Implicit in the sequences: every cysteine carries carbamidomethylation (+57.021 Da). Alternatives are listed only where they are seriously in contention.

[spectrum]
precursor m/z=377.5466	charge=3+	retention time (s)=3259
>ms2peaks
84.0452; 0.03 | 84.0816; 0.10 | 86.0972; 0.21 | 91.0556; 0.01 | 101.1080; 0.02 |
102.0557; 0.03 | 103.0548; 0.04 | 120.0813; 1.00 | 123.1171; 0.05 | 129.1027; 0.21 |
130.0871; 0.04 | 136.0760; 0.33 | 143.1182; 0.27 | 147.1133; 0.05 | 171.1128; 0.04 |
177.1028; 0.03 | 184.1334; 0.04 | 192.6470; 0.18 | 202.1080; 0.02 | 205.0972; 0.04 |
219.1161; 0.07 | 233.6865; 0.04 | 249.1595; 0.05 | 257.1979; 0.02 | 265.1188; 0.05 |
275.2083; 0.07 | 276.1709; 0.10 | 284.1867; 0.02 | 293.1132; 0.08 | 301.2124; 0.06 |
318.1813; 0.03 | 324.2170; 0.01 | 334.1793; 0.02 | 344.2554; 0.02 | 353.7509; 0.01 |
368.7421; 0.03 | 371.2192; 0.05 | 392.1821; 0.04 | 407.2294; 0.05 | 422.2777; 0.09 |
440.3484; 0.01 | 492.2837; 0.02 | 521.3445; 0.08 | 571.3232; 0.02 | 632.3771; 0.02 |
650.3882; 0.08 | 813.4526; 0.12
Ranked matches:
#1 FGLYEVFKK [99%]
Mods: none | Monoisotopic mass: 1129.6172 Da | Mass error: +0.7 ppm | Explained intensity: 82% | Organism: Drosophila melanogaster | Precursor neutral mass: 1129.618 Da | Residues the ladder does not order: none
Ions assigned: 84.0452 [E-H2O immonium]; 84.0816 [K-NH3 immonium]; 86.0972 [L/I immonium]; 101.1080 [K immonium]; 102.0557 [E immonium]; 120.0813 [F immonium]; 129.1027 [y1-H2O]; 130.0871 [y1-NH3]; 136.0760 [Y immonium]; 143.1182 [internal GL-CO]; 147.1133 [y1]; 171.1128 [internal GL]; 177.1028 [a2]; 205.0972 [b2]; 257.1979 [y2-H2O]; 265.1188 [internal YE-CO]; 275.2083 [y2]; 276.1709 [internal FK]; 293.1132 [internal YE]; 318.1813 [b3]; 334.1793 [internal GLY]; 392.1821 [internal YEV]; 407.2294 [y6 2+]; 422.2777 [y3]; 492.2837 [y8 2+]; 521.3445 [y4]; 632.3771 [y5-H2O]; 650.3882 [y5]; 813.4526 [y6]

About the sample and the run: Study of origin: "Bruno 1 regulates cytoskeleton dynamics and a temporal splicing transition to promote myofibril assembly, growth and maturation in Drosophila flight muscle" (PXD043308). The biological source of the sample is Drosophila melanogaster. Recorded for this sample: material: flight muscle. Digestion enzyme: trypsin. Mass spectrometer Q Exactive HF, fragmentation HCD.